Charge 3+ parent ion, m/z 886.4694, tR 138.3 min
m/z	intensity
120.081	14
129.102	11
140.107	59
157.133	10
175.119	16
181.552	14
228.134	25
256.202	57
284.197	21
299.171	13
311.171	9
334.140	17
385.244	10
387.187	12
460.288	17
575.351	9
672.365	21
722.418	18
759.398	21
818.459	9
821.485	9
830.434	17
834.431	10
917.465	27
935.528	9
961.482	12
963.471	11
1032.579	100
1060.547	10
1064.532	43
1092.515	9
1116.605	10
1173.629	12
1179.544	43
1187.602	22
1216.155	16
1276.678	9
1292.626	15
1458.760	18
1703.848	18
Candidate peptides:
1) K(prop)VTSVVFHPSQDLVFSASPDATIR (prob. 0.40)
Measured neutral mass: 2656.386 Da
Fragment annotation: 256.202 -> a2 | 1064.532 -> y10 | 917.465 -> y9 | 1187.602 -> y22 2+ | 672.365 -> y6 | 759.398 -> y7 | 284.197 -> b2 | 1703.848 -> y16 | 460.288 -> y4 | 830.434 -> y8 | 175.119 -> y1 | 120.081 -> imm F | 157.133 -> a1 | 385.244 -> b3 | 1276.678 -> y12

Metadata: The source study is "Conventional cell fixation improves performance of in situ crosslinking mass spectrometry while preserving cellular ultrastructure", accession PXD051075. Organisms in this study: Escherichia coli and Homo sapiens. Proteins were digested with trypsin. Measured on Orbitrap Eclipse (HCD).